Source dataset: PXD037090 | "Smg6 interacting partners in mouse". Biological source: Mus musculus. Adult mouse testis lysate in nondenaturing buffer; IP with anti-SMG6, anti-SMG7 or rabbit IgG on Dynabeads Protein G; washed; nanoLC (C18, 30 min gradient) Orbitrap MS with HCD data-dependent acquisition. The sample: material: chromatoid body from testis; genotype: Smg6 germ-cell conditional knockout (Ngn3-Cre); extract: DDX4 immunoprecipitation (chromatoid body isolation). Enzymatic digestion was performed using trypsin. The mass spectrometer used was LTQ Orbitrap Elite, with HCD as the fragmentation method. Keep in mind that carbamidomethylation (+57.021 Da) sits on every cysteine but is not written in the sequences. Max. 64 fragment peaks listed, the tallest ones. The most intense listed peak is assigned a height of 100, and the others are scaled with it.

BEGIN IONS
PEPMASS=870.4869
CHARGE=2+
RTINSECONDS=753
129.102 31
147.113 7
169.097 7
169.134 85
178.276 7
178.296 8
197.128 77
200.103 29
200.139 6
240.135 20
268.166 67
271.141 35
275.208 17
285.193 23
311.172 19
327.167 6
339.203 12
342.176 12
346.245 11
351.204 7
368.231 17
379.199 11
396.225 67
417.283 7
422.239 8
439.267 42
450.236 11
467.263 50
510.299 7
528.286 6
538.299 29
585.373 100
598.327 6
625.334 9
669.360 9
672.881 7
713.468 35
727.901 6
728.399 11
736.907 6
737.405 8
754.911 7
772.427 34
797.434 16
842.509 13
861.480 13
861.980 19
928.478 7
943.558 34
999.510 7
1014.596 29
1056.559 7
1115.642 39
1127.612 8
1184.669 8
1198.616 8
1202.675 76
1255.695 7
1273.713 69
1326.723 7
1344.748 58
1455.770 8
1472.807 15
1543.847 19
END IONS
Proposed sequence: PVAQAASTATEKPAAAKK
Certainty: secure, 99%
Molecular formula: C75H130N22O25 | Precursor mass error: +0.9 ppm | Species: Mus musculus | Neutral mass: 1738.959 Da | Termini: one end was not made by the enzyme | Residues whose order the peaks leave open: P1-V2, P13-A14
Marked peaks: 129.102 (y(1)-H2O) | 147.113 (y(1)) | 169.097 (internal-PA) | 169.134 (a(2)) | 197.128 (b(2)) | 200.103 (internal-AQ) | 200.139 (internal-AK) | 240.135 (internal-PAA) | 268.166 (b(3)) | 271.141 (internal-AQA) | 275.208 (y(2)) | 311.172 (internal-PAAA) | 342.176 (internal-AQAA) | 346.245 (y(3)) | 368.231 (a(4)) | 379.199 (b(4)-NH3) | 396.225 (b(4)) | 417.283 (y(4)) | 439.267 (a(5)) | 450.236 (b(5)-NH3) | 467.263 (b(5)) | 538.299 (b(6)) | 585.373 (y(6)) | 625.334 (b(7)) | 672.881 (y(14)++) | 713.468 (y(7)) | 727.901 (y(15)-H2O++) | 728.399 (y(15)-NH3++) | 736.907 (y(15)++) | 737.405 (y(15)++ M+1) | 772.427 (y(16)++) | 797.434 (b(17)++) | 842.509 (y(8)) | 861.480 (p-H2O++) | 861.980 (p-NH3++) | 943.558 (y(9)) | 1014.596 (y(10)) | 1115.642 (y(11)) | 1184.669 (y(12)-H2O) | 1202.675 (y(12)) | 1255.695 (y(13)-H2O) | 1273.713 (y(13)) | 1344.748 (y(14)) | 1455.770 (y(15)-NH3) | 1472.807 (y(15)) | 1543.847 (y(16))